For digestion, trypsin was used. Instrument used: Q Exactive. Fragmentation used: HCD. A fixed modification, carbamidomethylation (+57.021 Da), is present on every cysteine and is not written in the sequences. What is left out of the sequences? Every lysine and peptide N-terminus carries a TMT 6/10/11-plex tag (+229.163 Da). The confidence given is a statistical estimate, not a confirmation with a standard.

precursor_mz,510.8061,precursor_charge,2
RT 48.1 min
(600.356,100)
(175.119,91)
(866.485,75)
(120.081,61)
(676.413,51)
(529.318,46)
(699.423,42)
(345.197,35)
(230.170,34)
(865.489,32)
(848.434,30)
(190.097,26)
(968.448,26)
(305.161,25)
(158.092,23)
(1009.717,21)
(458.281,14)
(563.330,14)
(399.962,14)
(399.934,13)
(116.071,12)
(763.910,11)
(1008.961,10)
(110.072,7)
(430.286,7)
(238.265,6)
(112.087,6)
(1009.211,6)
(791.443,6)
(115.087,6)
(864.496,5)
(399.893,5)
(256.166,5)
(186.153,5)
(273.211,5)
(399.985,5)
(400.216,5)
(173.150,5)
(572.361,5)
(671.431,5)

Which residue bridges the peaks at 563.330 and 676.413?
The gap equals 113.083 and corresponds to leucine or isoleucine (L/I), which has a residue mass of 113.084.

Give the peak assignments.
b4 = 600.356, y1 = 175.119, immonium F = 120.081, y6 = 676.413, b3 = 529.318, b5 = 699.423, b1 = 345.197, tag ion = 230.170, y2-NH3 = 305.161, y1-NH3 = 158.092, b2 = 458.281, y5 = 563.330, a2 = 430.286, immonium R-NH3 = 112.087, IAA internal = 256.166, a4 = 572.361, a5 = 671.431

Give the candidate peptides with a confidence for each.
DIAAVFR [very strong, 99%]